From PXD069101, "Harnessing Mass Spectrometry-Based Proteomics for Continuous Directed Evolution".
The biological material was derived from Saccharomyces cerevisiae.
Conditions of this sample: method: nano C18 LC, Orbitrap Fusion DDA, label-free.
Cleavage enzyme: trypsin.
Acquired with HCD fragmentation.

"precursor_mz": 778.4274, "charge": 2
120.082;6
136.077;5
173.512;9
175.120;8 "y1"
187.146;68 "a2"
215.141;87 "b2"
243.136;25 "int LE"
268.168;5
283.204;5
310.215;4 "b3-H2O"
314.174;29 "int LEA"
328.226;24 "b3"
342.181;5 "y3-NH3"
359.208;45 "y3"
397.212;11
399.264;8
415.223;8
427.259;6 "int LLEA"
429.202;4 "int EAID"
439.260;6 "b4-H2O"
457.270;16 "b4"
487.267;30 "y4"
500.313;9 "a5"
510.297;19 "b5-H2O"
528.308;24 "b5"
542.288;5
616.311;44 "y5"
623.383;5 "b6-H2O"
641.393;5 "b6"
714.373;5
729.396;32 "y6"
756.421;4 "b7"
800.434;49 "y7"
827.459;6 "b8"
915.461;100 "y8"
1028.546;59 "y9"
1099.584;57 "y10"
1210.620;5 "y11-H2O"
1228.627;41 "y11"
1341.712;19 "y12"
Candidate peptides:
* TLLEAIDAIEQPSR	99%
Modified residues: none
Chemical formula: C67H114N18O24
Precursor mass error: +9.6 ppm
Backbone bonds with an ion: 11 of 13
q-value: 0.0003
Protein: Elongation factor 1-alpha (TEF1, P02994)